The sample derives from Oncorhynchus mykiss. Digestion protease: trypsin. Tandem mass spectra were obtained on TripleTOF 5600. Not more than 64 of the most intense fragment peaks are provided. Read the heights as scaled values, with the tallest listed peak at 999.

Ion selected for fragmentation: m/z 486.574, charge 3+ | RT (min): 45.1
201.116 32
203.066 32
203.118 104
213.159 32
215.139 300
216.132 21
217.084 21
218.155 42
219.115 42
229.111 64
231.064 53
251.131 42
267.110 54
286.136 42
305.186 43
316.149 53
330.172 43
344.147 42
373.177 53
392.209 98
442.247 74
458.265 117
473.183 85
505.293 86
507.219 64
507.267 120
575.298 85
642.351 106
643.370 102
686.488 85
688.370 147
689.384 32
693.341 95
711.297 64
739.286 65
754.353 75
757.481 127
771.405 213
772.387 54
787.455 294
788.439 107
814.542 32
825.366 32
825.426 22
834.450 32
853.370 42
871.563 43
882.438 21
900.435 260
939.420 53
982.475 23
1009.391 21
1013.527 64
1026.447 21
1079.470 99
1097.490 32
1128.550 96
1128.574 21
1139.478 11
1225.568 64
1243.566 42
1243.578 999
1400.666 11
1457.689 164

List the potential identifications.
TIDDLEEHLSSAK, 0.99

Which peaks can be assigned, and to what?
215.139 b2, 267.110 internal EH, 305.186 y3, 330.172 b3, 344.147 internal IDD, 392.209 y4, 505.293 y5, 507.267 y9++, 642.351 y6, 771.405 y7, 882.438 y8-H2O, 900.435 y8, 1013.527 y9, 1128.550 y10, 1225.568 y11-H2O, 1243.578 y11

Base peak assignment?
Assignment for m/z 1243.578: y11, i.e. the last 11 residues (DDLEEHLSSAK), charge 1+.

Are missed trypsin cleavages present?
Zero.

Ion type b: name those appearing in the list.
b2 and b3.